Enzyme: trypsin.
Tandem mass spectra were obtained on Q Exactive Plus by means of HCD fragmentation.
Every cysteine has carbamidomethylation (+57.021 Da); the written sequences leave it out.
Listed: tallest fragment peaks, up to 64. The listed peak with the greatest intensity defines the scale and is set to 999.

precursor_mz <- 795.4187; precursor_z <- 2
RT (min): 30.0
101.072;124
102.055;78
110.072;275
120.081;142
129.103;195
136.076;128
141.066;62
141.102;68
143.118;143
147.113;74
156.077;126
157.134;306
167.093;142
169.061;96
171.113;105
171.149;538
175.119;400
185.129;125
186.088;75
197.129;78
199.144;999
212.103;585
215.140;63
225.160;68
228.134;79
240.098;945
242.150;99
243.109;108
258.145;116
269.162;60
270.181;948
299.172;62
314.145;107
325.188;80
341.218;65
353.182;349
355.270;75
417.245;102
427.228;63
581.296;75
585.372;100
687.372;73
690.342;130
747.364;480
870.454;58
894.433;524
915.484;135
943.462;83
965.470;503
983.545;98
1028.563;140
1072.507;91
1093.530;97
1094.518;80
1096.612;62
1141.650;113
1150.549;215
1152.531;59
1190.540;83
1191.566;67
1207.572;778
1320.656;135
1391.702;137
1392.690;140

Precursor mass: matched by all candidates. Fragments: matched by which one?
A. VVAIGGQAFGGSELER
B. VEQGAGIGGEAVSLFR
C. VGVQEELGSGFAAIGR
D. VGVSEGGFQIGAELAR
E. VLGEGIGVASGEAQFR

Answer: A
Number of matched b and y ions: 13 for A, 1 for B, 1 for C, 1 for D and 3 for E.

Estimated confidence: 99%
Peak identities: immonium Q 101.072, immonium E 102.055, immonium F 120.081, internal-VA-CO 143.118, internal-AI-CO 157.134, internal-VA 171.113, a2 171.149, y1 175.119, internal-AI 185.129, internal-GQ 186.088, b2 199.144, internal-IGG 228.134, internal-AIG 242.150, internal-GGQ 243.109, b3 270.181, internal-AIGG 299.172, internal-GGQA 314.145, internal-VAIG 341.218, y3 417.245, y6 690.342, y7 747.364, y8 894.433, y9 965.470, y10 1093.530, y11 1150.549, y12-NH3 1190.540, y12 1207.572, y13 1320.656, y14 1391.702